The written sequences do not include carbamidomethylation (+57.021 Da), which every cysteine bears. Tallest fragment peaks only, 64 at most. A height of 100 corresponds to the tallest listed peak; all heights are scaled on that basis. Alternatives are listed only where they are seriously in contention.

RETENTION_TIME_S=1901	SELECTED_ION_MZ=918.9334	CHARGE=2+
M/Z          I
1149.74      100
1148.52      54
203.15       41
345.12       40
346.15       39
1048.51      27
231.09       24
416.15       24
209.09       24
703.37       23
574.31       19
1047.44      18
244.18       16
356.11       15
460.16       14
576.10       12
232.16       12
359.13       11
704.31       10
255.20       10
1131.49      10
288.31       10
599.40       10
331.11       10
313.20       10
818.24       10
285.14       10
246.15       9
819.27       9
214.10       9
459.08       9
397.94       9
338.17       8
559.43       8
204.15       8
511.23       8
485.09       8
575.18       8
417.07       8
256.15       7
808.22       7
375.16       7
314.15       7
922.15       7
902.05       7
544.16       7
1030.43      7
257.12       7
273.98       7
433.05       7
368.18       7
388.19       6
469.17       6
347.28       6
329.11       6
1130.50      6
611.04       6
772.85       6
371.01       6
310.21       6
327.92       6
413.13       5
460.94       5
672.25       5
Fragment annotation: {"203.15": "a2", "214.10": "b2-17", "231.09": "b2", "288.31": "y2", "345.12": "b3", "359.13": "y3", "388.19": "a4", "416.15": "b4", "417.07": "b4 13C", "460.16": "y4 or y8^2+", "574.31": "y5", "575.18": "y5 13C", "576.10": "b5", "672.25": "b6-17", "703.37": "y6", "704.31": "y6 13C", "818.24": "y7", "1030.43": "y9-17", "1047.44": "y9", "1130.50": "y10-18", "1131.49": "y10-17", "1148.52": "y10"}
First choice: MVNACITQTDENTAIR
Posterior probability: 99%
Modified residues: only the fixed ones; Error: +0.9 ppm; Explained intensity: 43%; Cleavages seen: 11 of 15; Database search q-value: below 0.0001; Observed mass: 1835.852 Da

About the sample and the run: Species of origin: Bacillus subtilis subsp. subtilis NCIB 3610 = ATCC 6051 = DSM 10. Experimental condition: strain: NCIB 3610; material: pellicle biofilm cells; time: 28 h. The enzyme used for digestion was trypsin. Acquired with HCD fragmentation. Fragment masses are of low resolution, good to about 0.5 m/z.